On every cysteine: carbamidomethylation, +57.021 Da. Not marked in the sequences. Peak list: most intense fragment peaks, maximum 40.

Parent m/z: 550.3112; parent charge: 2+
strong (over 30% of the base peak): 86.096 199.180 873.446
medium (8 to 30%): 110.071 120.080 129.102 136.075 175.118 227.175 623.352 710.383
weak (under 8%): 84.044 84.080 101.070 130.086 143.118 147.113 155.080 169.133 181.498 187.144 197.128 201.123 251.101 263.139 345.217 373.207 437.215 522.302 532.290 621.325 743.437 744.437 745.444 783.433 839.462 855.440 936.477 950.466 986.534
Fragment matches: L/I immonium at 86.096 | Y immonium at 136.075 | y1 at 175.118 | a2 at 199.180 | b2 at 227.175 | internal YS at 251.101 | internal STAL at 373.207 | y4 at 522.302 | y5 at 623.352 | y6 at 710.383 | b7-H2O at 744.437 | y7-H2O at 855.440 | y7 at 873.446 | y8 at 986.534
Leading candidate: LIYSTALYR
Confidence in the match: 99%
Mods: none; Formula: C52H82N12O14; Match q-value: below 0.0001; Source protein: Glycosyl hydrolases family 35 protein (TGME49_320588, S8F9X9); Taxon: Toxoplasma gondii; Stretches of unproven order: A6-Y8

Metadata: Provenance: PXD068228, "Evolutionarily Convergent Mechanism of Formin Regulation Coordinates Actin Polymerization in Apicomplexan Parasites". This sample is of Toxoplasma gondii ME49 origin. Recorded for this sample: strain: ME49; extract: in-gel tryptic digest. Cleaved with trypsin. Instrument = Orbitrap Eclipse.